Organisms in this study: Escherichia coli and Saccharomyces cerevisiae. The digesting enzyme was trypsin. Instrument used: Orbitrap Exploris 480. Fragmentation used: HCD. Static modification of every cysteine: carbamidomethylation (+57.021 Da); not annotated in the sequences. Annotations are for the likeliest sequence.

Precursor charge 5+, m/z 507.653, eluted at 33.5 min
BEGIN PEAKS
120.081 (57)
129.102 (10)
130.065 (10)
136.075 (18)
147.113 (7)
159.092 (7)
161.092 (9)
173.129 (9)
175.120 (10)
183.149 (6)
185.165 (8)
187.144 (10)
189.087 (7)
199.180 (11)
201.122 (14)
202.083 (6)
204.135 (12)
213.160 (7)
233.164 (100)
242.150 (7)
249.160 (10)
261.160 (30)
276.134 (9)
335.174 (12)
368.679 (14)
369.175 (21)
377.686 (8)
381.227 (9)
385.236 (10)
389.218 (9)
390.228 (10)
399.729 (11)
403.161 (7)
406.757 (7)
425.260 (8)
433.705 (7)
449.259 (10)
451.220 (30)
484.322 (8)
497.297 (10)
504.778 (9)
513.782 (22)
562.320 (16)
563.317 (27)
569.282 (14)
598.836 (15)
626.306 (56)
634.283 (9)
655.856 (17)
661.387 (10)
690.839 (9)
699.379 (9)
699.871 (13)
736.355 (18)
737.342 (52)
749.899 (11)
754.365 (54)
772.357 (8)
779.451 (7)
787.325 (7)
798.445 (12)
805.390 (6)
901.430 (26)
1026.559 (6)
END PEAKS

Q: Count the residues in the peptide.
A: 21 residues long.

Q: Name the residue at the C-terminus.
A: Arginine (R)

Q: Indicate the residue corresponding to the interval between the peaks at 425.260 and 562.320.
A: The match is histidine (H): gap 137.060, residue mass 137.059.

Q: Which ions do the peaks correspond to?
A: 175.120 (y1 +R), 425.260 (y3 +HL), 562.320 (y4 +H), 661.387 (y5 +V), 798.445 (y6 +H), 399.729 (y6++), 449.259 (y7++ +V), 1026.559 (y8 +E), 513.782 (y8++), 563.317 (y9++ +V), 598.836 (y10++ +A), 655.856 (y11++ +N), 699.379 (y12++ +S), 749.899 (y13++ +T), 504.778 (y8-H2O++), 249.160 (a2), 403.161 (int TWD), 136.075 (immonium Y), 159.092 (immonium W)

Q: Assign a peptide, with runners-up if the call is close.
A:
* LYTWDEEVTSNAVEVHVHHLR (confident, 99%)

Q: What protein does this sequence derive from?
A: Transcriptional regulatory protein QseB (qseB, Q8XBS3, Escherichia coli), residues 178 to 198.

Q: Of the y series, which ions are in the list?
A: y1, y3, y4, y5, y6, y7, y8, y9, y10, y11, y12 and y13.

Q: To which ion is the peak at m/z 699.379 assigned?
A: That's y12++ at m/z 699.379, in other words the last 12 residues (SNAVEVHVHHLR), charge 2+.

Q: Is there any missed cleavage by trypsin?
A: No missed cleavages.